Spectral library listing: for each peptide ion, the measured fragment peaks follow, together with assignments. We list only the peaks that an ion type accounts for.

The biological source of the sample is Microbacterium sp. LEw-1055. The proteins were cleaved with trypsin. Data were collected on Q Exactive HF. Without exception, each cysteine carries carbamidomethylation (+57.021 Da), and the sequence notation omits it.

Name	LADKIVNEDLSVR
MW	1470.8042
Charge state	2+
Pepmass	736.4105
157.134=14.6 "a(2)"
175.119=32.5 "y(1)"
185.128=12.4 "b(2)"
244.129=63.1 "internal-DK"
300.156=12.9 "b(3)"
428.249=16.1 "b(4)"
474.302=48.3 "y(4)"
541.332=13.1 "b(5)"
832.417=67.4 "y(7)"
931.484=100.0 "y(8)"
1044.558=48.5 "y(9)"
ID confidence: near certain